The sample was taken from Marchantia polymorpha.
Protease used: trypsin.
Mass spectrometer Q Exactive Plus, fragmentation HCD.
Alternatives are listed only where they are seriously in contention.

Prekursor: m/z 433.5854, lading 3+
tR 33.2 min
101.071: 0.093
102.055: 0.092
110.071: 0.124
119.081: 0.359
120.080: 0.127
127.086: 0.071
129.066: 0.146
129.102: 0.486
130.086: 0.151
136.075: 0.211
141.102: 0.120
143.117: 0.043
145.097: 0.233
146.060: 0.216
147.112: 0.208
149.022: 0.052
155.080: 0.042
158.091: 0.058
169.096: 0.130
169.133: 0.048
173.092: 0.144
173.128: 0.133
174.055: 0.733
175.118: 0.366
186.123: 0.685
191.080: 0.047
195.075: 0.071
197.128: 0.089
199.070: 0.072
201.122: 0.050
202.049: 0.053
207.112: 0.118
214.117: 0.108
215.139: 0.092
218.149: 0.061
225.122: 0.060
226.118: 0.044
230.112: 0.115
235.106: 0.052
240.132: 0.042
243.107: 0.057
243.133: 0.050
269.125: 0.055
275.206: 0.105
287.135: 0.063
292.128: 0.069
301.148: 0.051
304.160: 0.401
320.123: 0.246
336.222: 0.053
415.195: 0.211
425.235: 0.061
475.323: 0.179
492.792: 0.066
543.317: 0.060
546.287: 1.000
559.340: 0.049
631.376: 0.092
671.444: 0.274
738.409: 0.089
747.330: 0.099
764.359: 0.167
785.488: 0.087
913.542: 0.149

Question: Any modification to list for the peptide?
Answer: The answer is no.

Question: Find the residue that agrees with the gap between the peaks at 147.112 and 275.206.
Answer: Peak-to-peak difference 128.094; matches lysine (K), residue mass 128.095.

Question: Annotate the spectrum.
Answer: 186.123: a2; 129.102: y1-H2O; 671.444: y6; 147.112: y1; 475.323: y4; 130.086: y1-NH3; 913.542: y9; 230.112: int. TAG; 214.117: b2; 275.206: y2; 785.488: y7; 492.792: y10 2+; 543.317: y11 2+; 243.107: int. GAN; 336.222: y6 2+; 301.148: int. TAGA

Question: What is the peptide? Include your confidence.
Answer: NVTAGANPVSIKK, 0.99